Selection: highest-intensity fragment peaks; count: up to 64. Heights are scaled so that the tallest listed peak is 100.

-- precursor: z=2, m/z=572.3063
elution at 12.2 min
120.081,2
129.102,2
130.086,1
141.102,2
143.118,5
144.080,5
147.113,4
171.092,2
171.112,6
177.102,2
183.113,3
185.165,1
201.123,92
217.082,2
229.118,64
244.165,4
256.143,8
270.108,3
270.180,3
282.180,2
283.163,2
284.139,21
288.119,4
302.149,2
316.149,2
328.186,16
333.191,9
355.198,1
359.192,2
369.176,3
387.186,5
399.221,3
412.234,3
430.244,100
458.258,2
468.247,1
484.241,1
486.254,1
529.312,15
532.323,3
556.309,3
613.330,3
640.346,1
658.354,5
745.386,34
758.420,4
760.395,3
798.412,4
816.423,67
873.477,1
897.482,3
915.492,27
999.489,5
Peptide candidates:
  DLVASEVPWK (near certain)
Modifications: none
Molecular formula: C53H82N12O16
Theoretical neutral mass: 1142.5972 Da
Precursor mass error: +0.8 ppm
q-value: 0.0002
Stretches of unproven order: D1-L2
Assignments:
| m/z | ion |
|---|---|
| 129.102 | y1-H2O |
| 130.086 | y1-NH3 |
| 143.118 | VA-CO internal |
| 147.113 | y1 |
| 171.112 | VA internal |
| 201.123 | a2 |
| 217.082 | SE internal |
| 229.118 | b2 |
| 256.143 | PW-CO internal |
| 270.108 | ASE-H2O internal |
| 284.139 | PW internal |
| 288.119 | ASE internal |
| 316.149 | SEV internal |
| 328.186 | b3 |
| 333.191 | y2 |
| 387.186 | VASE internal |
| 399.221 | b4 |
| 412.234 | y3-H2O |
| 430.244 | y3 |
| 458.258 | a5 |
| 468.247 | b5-H2O |
| 486.254 | b5 |
| 529.312 | y4 |
| 640.346 | y5-H2O |
| 658.354 | y5 |
| 745.386 | y6 |
| 798.412 | y7-H2O |
| 816.423 | y7 |
| 897.482 | y8-H2O |
| 915.492 | y8 |

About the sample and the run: The sample was digested using trypsin. Mass spectrometer used: Orbitrap Fusion Lumos.